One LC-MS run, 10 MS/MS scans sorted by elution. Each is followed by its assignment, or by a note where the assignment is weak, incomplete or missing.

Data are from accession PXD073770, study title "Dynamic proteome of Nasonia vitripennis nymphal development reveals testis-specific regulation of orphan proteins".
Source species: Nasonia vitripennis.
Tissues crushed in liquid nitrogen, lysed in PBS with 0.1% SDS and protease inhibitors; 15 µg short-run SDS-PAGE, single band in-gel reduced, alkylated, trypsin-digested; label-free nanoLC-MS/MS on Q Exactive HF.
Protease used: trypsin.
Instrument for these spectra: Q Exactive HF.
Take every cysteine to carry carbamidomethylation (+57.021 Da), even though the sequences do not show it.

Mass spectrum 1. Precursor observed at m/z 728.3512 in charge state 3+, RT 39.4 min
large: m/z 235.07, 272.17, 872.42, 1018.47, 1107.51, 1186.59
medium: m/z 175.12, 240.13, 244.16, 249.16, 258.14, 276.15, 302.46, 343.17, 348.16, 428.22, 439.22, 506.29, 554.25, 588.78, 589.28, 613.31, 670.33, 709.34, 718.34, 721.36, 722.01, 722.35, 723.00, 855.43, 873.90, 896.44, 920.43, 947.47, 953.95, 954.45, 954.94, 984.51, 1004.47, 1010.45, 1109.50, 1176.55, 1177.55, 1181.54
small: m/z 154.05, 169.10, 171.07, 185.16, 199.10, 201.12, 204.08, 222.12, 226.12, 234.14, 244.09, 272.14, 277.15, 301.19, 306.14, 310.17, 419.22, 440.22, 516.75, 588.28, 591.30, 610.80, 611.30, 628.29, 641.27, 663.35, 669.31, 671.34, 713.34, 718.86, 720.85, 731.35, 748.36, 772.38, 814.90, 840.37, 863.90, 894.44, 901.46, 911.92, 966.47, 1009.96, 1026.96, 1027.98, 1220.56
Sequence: RADQLRDQIENTTSDYEK at M+1
P(correct): 99%
Runners-up: none close
Modified residues: none
Protein match: Heat shock protein 60 (100114031, A0A7M7G1E7)
Observed mass: 2182.032 Da (M+1 peak)
Interpreted peaks:
258.14: y2-18
276.15: y2
343.17: b3
419.22: b7-18^2+
428.22: b7^2+
439.22: y3
554.25: y4
613.31: b10^2+
641.27: y5
670.33: b11^2+
720.85: b12^2+
721.36: b12^2+ M+1
722.01: precursor-18^3+
722.35: precursor-17^3+
814.90: b14^2+
855.43: b7
863.90: b15-17^2+
872.42: b15^2+
911.92: y15-17^2+
920.43: y15^2+
953.95: b16^2+
954.45: b16^2+ M+1
966.47: b8-17
1004.47: y17-18^2+
1009.96: b17-17^2+
1010.45: b17-17^2+ M+1
1018.47: b17^2+
1181.54: y10-18

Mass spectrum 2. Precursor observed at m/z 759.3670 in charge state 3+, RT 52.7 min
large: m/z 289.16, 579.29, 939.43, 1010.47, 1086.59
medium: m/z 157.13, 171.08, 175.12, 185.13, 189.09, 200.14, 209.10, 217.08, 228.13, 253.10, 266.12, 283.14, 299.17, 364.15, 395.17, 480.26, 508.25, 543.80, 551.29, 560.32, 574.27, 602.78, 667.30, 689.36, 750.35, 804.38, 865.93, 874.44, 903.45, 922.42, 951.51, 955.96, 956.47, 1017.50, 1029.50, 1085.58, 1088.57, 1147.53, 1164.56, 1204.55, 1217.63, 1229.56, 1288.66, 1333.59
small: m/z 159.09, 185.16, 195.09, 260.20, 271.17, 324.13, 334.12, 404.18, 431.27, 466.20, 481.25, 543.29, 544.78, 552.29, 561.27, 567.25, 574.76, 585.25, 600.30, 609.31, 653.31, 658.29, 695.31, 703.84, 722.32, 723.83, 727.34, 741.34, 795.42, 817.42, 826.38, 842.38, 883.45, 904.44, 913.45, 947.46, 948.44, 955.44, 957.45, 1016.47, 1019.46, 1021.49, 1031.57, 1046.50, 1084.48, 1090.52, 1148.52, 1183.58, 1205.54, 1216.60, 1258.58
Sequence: TDFYNNLNKFNVDEEAGKR at M+2
P(correct): 99%
Runners-up: none close
Modified residues: none
Observed mass: 2275.079 Da (M+2 peak)
Interpreted peaks:
175.12: y1
189.09: a2
217.08: b2
364.15: b3
431.27: y4
543.29: y5-17
560.32: y5
574.27: y10-17^2+
689.36: y6
703.84: y12^2+
727.34: b12-17^2+
804.38: y7
817.42: y14^2+
865.93: y15-17^2+
874.44: y15^2+
903.45: y8
922.42: b15^2+
947.46: y16-17^2+
955.96: y16^2+
956.47: y16^2+ M+1
1017.50: y9
1029.50: y17^2+
1147.53: y10-17
1164.56: y10

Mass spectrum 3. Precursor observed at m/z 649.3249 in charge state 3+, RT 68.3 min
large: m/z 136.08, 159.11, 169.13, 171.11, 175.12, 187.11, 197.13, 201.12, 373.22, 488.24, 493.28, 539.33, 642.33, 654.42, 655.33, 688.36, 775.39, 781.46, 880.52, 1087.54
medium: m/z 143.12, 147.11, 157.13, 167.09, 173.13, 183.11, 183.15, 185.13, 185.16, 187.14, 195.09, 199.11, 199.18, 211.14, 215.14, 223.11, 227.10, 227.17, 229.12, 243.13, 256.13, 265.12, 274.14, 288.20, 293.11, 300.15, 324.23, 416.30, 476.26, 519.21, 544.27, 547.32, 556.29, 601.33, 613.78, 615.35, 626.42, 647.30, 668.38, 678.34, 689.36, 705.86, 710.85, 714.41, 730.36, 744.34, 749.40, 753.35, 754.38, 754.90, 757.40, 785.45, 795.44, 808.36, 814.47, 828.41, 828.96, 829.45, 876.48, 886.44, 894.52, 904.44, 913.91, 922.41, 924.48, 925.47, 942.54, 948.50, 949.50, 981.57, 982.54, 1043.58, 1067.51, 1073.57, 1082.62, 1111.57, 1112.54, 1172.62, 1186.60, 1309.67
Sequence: SVSYPTPTYYAHLAAFR at M+2
P(correct): 99%
Runners-up: none close
Modified residues: none
Observed mass: 1944.953 Da (M+2 peak)
Interpreted peaks:
136.08: imm Y
159.11: a2
175.12: y1
187.11: b2
256.13: b3-18
274.14: b3
300.15: internal-TPT
556.29: y9^2+
655.33: y11^2+
705.86: y12^2+
714.41: y6
754.38: y13^2+
785.45: y7
948.50: y8
1111.57: y9
1309.67: y11

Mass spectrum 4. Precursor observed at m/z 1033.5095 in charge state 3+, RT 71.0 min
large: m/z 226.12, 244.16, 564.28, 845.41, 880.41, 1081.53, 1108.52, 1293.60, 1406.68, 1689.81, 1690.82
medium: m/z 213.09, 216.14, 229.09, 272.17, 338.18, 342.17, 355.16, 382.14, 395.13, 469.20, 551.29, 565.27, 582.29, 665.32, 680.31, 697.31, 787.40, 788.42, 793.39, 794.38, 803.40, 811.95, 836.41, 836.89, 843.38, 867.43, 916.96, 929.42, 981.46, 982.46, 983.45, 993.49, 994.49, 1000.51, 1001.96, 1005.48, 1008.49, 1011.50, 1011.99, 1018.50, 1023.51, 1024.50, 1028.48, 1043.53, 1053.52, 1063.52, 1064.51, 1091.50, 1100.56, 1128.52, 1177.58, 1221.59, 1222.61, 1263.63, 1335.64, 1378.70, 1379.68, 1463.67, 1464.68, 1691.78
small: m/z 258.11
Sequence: SSQINSHLDVPDIPQENIDISQTPEYR at M+3
P(correct): 99%
Runners-up: none close
Modified residues: none
Protein match: chitinase (A0A7M7IST7)
Observed mass: 3097.507 Da (M+3 peak)
Interpreted peaks:
213.09: internal-PD
226.12: internal-PQ
258.11: internal-QE
338.18: y2
355.16: internal-PQE
469.20: internal-PQEN
564.28: y4
582.29: internal-PQENI
665.32: y5
697.31: internal-PQENID
793.39: y6
836.41: y14-18^2+
836.89: y14-17^2+
845.41: y14^2+
867.43: b8
880.41: y7
929.42: b17-17^2+
982.46: b9
993.49: y8
994.49: b18^2+
1063.52: b10-18
1064.51: b10-17
1081.53: b10
1091.50: y9-17
1108.52: y9
1221.59: y10
1293.60: b12
1335.64: y11
1378.70: a13
1379.68: b25^2+
1406.68: b13
1464.68: y12
1689.81: y14
1690.82: y14 M+1

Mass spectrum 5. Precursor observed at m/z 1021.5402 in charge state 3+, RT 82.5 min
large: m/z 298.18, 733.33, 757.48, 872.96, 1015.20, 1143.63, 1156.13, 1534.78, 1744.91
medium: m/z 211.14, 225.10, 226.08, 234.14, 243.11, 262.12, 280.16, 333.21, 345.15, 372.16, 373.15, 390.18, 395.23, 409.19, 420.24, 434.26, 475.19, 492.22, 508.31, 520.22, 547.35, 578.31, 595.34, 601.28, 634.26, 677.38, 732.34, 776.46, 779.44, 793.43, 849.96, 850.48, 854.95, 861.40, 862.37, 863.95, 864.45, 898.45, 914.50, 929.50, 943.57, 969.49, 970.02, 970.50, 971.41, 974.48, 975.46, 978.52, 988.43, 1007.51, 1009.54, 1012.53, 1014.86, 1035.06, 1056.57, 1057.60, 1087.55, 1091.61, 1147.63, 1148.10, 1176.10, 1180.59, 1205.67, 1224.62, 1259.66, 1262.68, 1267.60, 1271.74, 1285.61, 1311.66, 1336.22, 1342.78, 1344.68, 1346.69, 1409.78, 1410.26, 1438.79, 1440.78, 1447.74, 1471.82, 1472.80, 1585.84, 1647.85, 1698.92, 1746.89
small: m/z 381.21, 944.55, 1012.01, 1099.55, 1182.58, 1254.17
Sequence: QNFFNVELLQELNEAKPGNVVVGTSSVK at M+2
P(correct): 99%
Runners-up: none close
Modified residues: none
Protein match: Serpin domain-containing protein (A0A7M7H4H3)
Observed mass: 3061.599 Da (M+2 peak)
Interpreted peaks:
225.10: b2-18
226.08: b2-17
243.11: b2
262.12: internal-NF
333.21: y3
372.16: b3-18
373.15: b3-17
390.18: b3
409.19: internal-NFF
420.24: y4
520.22: b4-17
578.31: y6
634.26: b5-17
677.38: y7
732.34: b6-18
733.33: b6-17
776.46: y8
793.43: y16^2+
849.96: y17^2+
861.40: b7-18
862.37: b7-17
914.50: y18^2+
970.02: y19-17^2+
974.48: b8-18
975.46: b8-17
978.52: y19^2+
1014.86: precursor-18^3+
1015.20: precursor-17^3+
1035.06: y20^2+
1087.55: b9-18
1091.61: y21^2+
1143.63: y12
1147.63: y22-17^2+
1156.13: y22^2+
1205.67: y23^2+
1254.17: y24-17^2+
1262.68: y24^2+
1271.74: y13
1336.22: y25^2+
1342.78: y14
1471.82: y15
1585.84: y16
1698.92: y17

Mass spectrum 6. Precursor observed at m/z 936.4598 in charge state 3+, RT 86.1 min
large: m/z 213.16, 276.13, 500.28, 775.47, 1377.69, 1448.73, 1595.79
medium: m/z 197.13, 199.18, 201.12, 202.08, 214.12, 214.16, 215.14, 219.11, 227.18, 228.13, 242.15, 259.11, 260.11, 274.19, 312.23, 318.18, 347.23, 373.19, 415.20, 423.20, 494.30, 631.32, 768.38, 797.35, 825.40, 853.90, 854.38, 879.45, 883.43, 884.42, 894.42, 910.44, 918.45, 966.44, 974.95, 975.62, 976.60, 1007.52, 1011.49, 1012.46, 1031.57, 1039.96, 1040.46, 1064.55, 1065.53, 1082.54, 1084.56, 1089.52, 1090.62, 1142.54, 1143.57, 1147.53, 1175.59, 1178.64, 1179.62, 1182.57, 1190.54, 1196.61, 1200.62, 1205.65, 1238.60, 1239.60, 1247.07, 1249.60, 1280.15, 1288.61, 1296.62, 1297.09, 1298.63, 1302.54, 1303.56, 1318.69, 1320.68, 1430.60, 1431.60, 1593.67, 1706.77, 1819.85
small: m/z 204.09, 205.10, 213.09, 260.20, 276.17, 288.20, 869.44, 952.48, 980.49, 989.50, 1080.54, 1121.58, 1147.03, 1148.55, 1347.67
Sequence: LVVNSN[Deamidated]VMQLLYQCMQDHMPEVR at M+2
P(correct): 60%
Runners-up: LVVNSNVMQ[Deamidated]LLYQCMQDHMPEVR at M+2 - 25%; LVVNSNVMQLLYQCMQDHMPEVR at M+3 - 5%
The extra dalton could be deamidation or an isotope peak.
Protein match: Importin N-terminal domain-containing protein (A0A7M7GBH0)
Observed mass: 2806.358 Da (M+2 peak)
Interpreted peaks (top candidate):
213.16: b2
274.19: y2
312.23: b3
373.19: internal-MQL
500.28: y4
631.32: y5
768.38: y6
797.35: y12^2+
910.44: y14^2+
1011.49: y8
1039.96: y16^2+
1040.46: y16^2+ M+1
1082.54: b10-17
1089.52: y17^2+
1147.03: y18^2+
1147.53: y18^2+ M+1
1190.54: y19^2+
1297.09: y21^2+
1302.54: y10
1430.60: y11
1431.60: y11 M+1
1593.67: y12
1706.77: y13
1819.85: y14

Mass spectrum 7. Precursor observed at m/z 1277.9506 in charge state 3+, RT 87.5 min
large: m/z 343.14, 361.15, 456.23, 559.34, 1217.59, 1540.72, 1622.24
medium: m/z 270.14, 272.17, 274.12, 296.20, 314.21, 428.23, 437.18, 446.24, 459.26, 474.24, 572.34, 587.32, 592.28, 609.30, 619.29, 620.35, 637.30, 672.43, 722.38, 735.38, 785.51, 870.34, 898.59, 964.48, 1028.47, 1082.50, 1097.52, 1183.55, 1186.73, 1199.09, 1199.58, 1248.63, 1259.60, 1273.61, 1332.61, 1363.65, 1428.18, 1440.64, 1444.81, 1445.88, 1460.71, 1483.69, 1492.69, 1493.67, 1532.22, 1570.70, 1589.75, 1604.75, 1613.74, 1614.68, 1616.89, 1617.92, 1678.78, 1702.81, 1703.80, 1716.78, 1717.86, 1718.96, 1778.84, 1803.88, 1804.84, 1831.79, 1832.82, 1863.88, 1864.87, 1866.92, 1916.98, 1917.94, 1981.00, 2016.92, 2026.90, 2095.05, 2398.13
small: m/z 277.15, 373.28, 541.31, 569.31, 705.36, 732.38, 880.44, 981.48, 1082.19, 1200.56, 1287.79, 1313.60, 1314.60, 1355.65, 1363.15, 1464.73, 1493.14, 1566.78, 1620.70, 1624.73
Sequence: LCSIIYPEENDVGEFFLTLEKDPQQEDFLQGR at M+2
P(correct): 99%
Runners-up: none close
Modified residues: only the fixed ones
Observed mass: 3830.830 Da (M+2 peak)
Interpreted peaks:
274.12: b2
277.15: internal-IY
296.20: internal-SII-18
314.21: internal-SII
343.14: b3-18
361.15: b3
446.24: a4
456.23: b4-18
474.24: b4
569.31: b5-18
587.32: b5
609.30: y10^2+
620.35: y5
732.38: b6-18
735.38: y6
1097.52: y18-17^2+
1199.09: y20^2+
1199.58: y10-18
1200.56: y10-17
1217.59: y10
1248.63: y21^2+
1314.60: y11-18
1332.61: y11
1355.65: b23^2+
1363.15: y23^2+
1363.65: y23^2+ M+1
1460.71: y12
1483.69: b25^2+
1532.22: y26-17^2+
1540.72: y26^2+
1589.75: y13
1613.74: y27-17^2+
1622.24: y27^2+
1678.78: y28^2+
1702.81: y14
1703.80: y14 M+1
1778.84: y30^2+
1803.88: y15
1916.98: y16

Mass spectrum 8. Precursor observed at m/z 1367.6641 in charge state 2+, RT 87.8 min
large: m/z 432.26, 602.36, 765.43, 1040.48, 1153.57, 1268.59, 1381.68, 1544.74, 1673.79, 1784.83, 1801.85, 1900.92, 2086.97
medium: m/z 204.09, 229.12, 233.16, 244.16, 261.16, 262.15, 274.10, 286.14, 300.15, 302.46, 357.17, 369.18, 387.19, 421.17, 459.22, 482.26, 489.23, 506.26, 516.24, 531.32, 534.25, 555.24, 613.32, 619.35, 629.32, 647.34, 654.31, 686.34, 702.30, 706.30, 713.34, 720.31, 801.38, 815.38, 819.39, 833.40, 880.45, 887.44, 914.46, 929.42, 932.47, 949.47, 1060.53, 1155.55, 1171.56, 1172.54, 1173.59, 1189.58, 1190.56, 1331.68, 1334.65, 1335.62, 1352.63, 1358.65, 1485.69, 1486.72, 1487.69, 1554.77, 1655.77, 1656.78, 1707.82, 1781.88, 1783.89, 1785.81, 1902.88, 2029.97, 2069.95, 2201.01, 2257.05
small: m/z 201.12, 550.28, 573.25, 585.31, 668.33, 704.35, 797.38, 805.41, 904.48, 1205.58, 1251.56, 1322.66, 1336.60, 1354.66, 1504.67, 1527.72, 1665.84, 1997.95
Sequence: IFSEGIGEVQEYIDICDYAVGLSR at M+1
P(correct): 99%
Runners-up: none close
Modified residues: only the fixed ones
Observed mass: 2733.314 Da (M+1 peak)
Interpreted peaks:
201.12: internal-LS
229.12: internal-EV
233.16: a2
261.16: b2
262.15: y2
274.10: internal-SEG
286.14: internal-GEV
300.15: internal-EGI
357.17: internal-EVQ
387.19: internal-SEGI
421.17: internal-QEY
432.26: y4
459.22: b4-18
506.26: a5
516.24: b5-18
531.32: y5
534.25: b5
602.36: y6
619.35: a6
629.32: b6-18
647.34: b6
704.35: b7
765.43: y7
805.41: a8
815.38: b8-18
833.40: b8
880.45: y8
904.48: a9
914.46: b9-18
932.47: b9
1040.48: y9
1060.53: b10
1153.57: y10
1171.56: b11-18
1172.54: b11-17
1189.58: b11
1251.56: y11-17
1268.59: y11
1335.62: b12-17
1352.63: b12
1358.65: precursor-17^2+
1381.68: y12
1527.72: y13-17
1544.74: y13
1655.77: y14-18
1656.78: y14-18 M+1
1673.79: y14
1784.83: y15-17
1801.85: y15
1900.92: y16
2029.97: y17
2069.95: y18-17
2086.97: y18

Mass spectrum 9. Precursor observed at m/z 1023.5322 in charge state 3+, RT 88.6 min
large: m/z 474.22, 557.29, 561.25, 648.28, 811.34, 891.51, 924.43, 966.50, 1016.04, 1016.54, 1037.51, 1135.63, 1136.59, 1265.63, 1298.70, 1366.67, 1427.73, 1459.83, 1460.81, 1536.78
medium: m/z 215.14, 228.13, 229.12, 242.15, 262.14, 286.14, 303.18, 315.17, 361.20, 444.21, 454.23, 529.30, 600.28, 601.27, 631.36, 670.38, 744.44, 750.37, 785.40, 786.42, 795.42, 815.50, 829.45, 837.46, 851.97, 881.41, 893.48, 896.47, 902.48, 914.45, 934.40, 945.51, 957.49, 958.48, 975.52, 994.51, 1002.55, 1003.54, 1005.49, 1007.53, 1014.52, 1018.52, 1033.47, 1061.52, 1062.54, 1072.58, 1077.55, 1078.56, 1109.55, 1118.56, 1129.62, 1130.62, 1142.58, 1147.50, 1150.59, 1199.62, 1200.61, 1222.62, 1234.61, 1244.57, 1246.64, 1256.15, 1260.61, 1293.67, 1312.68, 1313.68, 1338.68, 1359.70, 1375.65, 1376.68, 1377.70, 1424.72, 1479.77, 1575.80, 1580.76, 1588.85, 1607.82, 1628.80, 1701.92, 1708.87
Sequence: GKEEILDEFGKLTAGLTEVIIYSSPDDK at M+1
P(correct): 99%
Runners-up: none close
Modified residues: none
Observed mass: 3067.575 Da (M+1 peak)
Interpreted peaks:
215.14: internal-LT
229.12: internal-LD
242.15: internal-AGL
262.14: y2
315.17: b3
444.21: b4
474.22: y4
529.30: a5
557.29: b5
561.25: y5
648.28: y6
670.38: b6
785.40: b7
795.42: y15-18^2+
811.34: y7
893.48: b17-17^2+
902.48: y17-18^2+
914.45: b8
924.43: y8
957.49: b18-18^2+
966.50: b18^2+
975.52: y18^2+
1007.53: b19-17^2+
1016.04: b19^2+
1016.54: b19^2+ M+1
1037.51: y9
1061.52: b9
1072.58: b20^2+
1118.56: y10-18
1136.59: y10
1199.62: y22^2+
1246.64: b11
1256.15: y23^2+
1265.63: y11
1312.68: y24^2+
1359.70: b12
1366.67: y12
1479.77: y13
1536.78: y14
1588.85: b15
1607.82: y15
1701.92: b16
1708.87: y16

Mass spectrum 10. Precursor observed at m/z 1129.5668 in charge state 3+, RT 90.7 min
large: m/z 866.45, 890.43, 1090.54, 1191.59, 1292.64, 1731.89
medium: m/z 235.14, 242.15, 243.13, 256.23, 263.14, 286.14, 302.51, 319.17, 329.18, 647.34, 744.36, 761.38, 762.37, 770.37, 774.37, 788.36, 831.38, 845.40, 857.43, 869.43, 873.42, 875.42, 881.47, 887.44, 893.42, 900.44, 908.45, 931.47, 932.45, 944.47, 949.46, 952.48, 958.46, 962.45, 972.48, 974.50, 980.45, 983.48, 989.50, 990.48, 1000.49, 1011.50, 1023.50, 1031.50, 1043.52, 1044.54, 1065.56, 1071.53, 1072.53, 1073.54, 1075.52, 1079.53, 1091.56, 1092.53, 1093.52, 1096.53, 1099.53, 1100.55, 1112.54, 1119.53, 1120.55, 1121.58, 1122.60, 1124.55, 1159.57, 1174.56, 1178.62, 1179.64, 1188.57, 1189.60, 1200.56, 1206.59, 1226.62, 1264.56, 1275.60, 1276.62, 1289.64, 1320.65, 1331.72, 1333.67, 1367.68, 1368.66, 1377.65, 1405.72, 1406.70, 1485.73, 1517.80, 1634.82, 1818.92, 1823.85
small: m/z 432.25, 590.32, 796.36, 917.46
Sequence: VYVDDGLMSLIVTGVSDNTITTTVENGGTLGSR at M+2
P(correct): 75%
Runners-up: VYVDDGLMSLIVTGVSDN[Deamidated]TITTTVENGGTLGSR at M+1 - 20%
The extra dalton could be deamidation or an isotope peak.
Observed mass: 3385.679 Da (M+2 peak)
Interpreted peaks (top candidate):
235.14: a2
263.14: b2
286.14: internal-DGL
319.17: y3
329.18: internal-NTI
432.25: y4
590.32: y6
647.34: y7
744.36: b7-18
761.38: y8
762.37: b7
873.42: y9-17
890.43: y9
893.42: b8
952.48: y19-18^2+
962.45: b9-18
972.48: y10-17
980.45: b9
989.50: y10
1031.50: y21-18^2+
1072.53: y11-18
1073.54: y11-17
1075.52: b10-18
1090.54: y11
1093.52: b10
1174.56: y12-17
1191.59: y12
1206.59: b11
1275.60: y13-17
1292.64: y13
1405.72: y14
1406.70: b13
1634.82: y32-17^2+